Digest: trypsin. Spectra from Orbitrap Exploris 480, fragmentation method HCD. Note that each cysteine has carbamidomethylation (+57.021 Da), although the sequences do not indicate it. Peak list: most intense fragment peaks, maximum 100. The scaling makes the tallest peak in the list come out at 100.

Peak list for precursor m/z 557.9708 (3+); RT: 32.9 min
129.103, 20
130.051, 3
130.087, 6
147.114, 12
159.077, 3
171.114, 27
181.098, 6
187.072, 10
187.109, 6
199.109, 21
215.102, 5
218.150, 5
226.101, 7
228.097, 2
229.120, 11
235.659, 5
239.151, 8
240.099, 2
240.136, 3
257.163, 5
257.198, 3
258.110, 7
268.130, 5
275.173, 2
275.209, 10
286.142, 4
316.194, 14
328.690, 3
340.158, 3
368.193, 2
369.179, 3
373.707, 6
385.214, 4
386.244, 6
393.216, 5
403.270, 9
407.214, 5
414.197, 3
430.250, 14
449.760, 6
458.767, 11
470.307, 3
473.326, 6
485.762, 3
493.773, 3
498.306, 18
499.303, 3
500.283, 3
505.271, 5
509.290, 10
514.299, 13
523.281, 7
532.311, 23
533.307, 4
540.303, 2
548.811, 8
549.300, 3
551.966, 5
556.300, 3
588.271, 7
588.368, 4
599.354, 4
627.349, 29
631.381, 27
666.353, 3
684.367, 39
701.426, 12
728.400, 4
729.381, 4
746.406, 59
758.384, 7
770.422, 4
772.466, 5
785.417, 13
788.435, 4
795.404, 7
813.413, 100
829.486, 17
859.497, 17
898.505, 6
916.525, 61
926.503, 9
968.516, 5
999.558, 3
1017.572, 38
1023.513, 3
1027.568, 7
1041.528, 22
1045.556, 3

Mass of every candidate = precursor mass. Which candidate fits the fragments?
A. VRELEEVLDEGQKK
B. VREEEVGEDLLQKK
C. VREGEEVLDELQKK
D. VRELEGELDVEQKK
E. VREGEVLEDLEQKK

Chosen: D (VRELEGELDVEQKK). How many b and y ions match? 10 for A, 4 for B, 5 for C, 19 for D and 6 for E.

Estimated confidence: 99%
Peaks accounted for: 129.103 = y1-H2O | 130.087 = y1-NH3 | 147.114 = y1 | 159.077 = int(EG-CO) | 187.072 = int(EG) | 187.109 = int(DV-CO) | 215.102 = int(DV) | 229.120 = int(LD) | 239.151 = b2-NH3 | 240.099 = int(EQ-H2O) | 257.163 = int(QK) | 257.198 = y2-H2O | 258.110 = int(EQ) | 275.209 = y2 | 316.194 = y5²⁺ | 368.193 = b3-NH3 | 373.707 = y6²⁺ | 386.244 = y3-NH3 | 403.270 = y3 | 407.214 = b7²⁺ | 430.250 = y7²⁺ | 470.307 = a4 | 485.762 = y8-H2O²⁺ | 498.306 = b4 | 514.299 = y4-H2O | 523.281 = y9²⁺ | 532.311 = y4 | 551.966 = prec-H2O³⁺ | 599.354 = a5 | 627.349 = b5 | 631.381 = y5 | 666.353 = b6-H2O | 684.367 = b6 | 728.400 = y6-H2O | 729.381 = y6-NH3 | 746.406 = y6 | 785.417 = a7 | 795.404 = b7-H2O | 813.413 = b7 | 859.497 = y7 | 898.505 = a8 | 926.503 = b8 | 1023.513 = b9-H2O | 1041.528 = b9 | 1045.556 = y9